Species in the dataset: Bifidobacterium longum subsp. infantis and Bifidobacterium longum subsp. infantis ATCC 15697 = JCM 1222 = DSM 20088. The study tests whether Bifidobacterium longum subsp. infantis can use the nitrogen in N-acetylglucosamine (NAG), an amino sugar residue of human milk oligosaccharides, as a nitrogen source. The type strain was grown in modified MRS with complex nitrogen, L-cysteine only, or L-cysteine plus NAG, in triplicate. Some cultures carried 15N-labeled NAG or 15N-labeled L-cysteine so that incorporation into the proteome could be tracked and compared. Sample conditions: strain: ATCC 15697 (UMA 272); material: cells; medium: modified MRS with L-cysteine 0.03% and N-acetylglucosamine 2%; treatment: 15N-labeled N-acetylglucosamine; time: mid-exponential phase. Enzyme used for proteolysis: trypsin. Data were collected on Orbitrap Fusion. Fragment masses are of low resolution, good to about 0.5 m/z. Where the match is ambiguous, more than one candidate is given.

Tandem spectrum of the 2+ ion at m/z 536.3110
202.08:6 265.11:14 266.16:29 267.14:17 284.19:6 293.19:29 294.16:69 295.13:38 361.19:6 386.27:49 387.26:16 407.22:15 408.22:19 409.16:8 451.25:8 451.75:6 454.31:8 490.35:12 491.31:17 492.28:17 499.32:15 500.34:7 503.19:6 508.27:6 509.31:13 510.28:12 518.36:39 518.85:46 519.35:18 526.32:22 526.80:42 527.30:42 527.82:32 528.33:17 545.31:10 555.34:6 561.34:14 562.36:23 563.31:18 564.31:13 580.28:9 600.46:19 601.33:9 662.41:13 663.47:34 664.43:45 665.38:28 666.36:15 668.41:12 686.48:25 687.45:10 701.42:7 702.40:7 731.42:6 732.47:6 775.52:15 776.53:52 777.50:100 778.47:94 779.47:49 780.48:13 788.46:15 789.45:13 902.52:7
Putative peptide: GLLSTTLPNR
Assignment confidence: 90%
Theoretical neutral mass: 1070.6084 Da | Precursor error: -0.9 ppm | Explained intensity: 20% | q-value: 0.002 | Neutral mass: 1070.607 Da | Order taken from the database: G1-L2, P8-R10
Peak identities: 386.27 = y3, 499.32 = y4, 600.46 = y5, 701.42 = y6, 788.46 = y7, 451.25 = y8^2, 284.19 = b3, 686.48 = b7, 266.16 = b3-18, 454.31 = b5-18, 555.34 = b6-18, 668.41 = b7-18, 527.30 = precursor-18^2, 387.26 = y3 M+1, 500.34 = y4 M+1, 601.33 = y5 M+1, 687.45 = b7 M+1